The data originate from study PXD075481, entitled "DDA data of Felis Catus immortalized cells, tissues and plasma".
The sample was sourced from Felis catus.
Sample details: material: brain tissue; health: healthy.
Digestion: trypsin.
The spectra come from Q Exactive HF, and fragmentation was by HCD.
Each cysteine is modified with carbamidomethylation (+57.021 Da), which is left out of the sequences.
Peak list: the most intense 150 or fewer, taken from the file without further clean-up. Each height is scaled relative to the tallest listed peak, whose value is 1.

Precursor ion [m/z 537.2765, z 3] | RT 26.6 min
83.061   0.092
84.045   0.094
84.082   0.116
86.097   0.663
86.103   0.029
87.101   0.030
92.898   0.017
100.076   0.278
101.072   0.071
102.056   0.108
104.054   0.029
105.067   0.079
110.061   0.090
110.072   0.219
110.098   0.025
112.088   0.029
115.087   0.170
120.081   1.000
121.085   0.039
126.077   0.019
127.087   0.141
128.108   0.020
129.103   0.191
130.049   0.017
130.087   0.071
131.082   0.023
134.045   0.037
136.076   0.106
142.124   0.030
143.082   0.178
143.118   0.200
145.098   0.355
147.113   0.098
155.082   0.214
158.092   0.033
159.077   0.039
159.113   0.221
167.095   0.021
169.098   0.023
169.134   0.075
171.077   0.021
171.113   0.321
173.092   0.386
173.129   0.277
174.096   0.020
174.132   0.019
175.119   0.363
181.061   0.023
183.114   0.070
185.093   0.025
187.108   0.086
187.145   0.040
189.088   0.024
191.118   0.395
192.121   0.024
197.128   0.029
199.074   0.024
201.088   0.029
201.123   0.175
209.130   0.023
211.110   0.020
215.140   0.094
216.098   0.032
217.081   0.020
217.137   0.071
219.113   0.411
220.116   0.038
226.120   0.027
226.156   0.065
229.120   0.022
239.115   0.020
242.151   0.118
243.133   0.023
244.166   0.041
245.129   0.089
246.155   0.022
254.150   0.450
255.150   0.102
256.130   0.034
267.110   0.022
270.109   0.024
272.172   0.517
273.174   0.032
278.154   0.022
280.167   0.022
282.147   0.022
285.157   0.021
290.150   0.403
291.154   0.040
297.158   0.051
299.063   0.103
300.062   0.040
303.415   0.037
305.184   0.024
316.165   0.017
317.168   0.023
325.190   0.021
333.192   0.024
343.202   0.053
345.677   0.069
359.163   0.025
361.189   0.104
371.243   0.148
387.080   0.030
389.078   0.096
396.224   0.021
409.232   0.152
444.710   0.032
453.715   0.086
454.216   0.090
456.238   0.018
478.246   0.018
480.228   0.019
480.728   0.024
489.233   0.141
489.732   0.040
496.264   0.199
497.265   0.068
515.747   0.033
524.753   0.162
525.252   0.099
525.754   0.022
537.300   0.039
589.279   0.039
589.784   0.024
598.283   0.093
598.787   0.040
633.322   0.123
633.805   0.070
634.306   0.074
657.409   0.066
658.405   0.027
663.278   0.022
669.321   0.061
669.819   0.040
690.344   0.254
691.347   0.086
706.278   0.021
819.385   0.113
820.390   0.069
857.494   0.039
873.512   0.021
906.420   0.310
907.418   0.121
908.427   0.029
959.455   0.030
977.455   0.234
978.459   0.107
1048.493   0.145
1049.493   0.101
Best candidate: (-17.03)-QASVFSFGLGTQAASR
How sure: medium
Identified fragments: 120.08 = immonium F, 86.10 = immonium L/I, 175.12 = y1, 690.34 = y7, 977.46 = b10, 155.08 = a2, 633.32 = y6, 978.46 = b10 isotope, 84.05 = a1, 245.13 = y2-NH3, 691.35 = y7 isotope, 345.68 = y7++, 121.09 = immonium F isotope, 158.09 = y1-NH3, 959.46 = b10-H2O, 87.10 = immonium L/I isotope, 112.09 = immonium R-NH3, 270.11 = b3, 333.19 = y3, 317.17 = y6++, 167.10 = y3++, 316.17 = y3-NH3